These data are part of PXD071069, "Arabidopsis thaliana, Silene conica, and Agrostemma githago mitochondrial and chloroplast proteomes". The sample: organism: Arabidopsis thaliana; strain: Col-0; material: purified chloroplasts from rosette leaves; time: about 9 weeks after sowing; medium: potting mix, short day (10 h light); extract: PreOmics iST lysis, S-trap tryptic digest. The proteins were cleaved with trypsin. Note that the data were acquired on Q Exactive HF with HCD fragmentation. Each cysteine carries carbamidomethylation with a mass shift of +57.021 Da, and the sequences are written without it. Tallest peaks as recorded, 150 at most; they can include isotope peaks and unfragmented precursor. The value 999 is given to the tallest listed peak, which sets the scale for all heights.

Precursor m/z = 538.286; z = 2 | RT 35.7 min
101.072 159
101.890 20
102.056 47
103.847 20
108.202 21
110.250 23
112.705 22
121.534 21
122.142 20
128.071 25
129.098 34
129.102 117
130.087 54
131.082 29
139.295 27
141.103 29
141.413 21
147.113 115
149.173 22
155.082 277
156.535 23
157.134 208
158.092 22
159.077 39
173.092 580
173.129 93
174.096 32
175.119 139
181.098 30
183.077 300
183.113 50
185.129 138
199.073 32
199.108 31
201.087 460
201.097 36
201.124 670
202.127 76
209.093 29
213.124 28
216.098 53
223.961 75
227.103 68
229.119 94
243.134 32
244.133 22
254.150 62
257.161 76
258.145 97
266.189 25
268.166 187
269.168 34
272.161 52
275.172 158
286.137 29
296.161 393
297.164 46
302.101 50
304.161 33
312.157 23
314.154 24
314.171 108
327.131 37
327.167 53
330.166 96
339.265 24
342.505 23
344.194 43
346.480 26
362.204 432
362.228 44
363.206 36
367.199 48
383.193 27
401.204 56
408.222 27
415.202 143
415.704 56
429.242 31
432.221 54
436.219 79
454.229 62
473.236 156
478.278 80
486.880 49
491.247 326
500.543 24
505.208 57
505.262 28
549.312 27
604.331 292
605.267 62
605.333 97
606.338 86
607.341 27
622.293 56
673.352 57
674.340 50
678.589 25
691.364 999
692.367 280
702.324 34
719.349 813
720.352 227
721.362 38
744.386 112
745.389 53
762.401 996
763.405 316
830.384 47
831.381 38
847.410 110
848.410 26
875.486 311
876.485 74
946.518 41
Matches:
1. EALASLESQK | 99%
PTMs: none
Chemical formula: C45H78N12O18
Calculated monoisotopic mass: 1074.5557 Da
Precursor neutral mass: 1074.557 Da
Stretches of unproven order: none
Labelled peaks:
mz,ion
101.072,imm(Q)
102.056,a1+
129.102,y1-H2O+
130.087,y1-NH3+
131.082,internal-AS-CO
147.113,y1+
157.134,internal-AL-CO
159.077,internal-AS
173.092,a2+
173.129,internal-SL-CO
174.096,a2+ isotope
183.077,b2-H2O+
183.113,internal-SL-H2O
185.129,internal-AL
201.087,b2+
201.124,internal-SL
202.127,internal-SL isotope
216.098,internal-SQ
243.134,internal-LE
254.150,internal-LAS-H2O
257.161,y2-H2O+
258.145,y2-NH3+
272.161,internal-LAS
275.172,y2+
296.161,b3-H2O+
297.164,b3-H2O+ isotope
312.157,internal-SLE-H2O
314.171,b3+
330.166,internal-SLE
344.194,y3-H2O+
362.204,y3+
363.206,y3+ isotope
367.199,b4-H2O+
401.204,internal-ASLE
429.242,y8-H2O++
454.229,b5-H2O+
473.236,y4-H2O+
491.247,y4+
604.331,y5+
605.333,y5+ isotope
673.352,y6-H2O+
674.340,y6-NH3+
691.364,y6+
692.367,y6+ isotope
744.386,y7-H2O+
745.389,y7-H2O+ isotope
762.401,y7+
763.405,y7+ isotope
875.486,y8+
876.485,y8+ isotope
946.518,y9+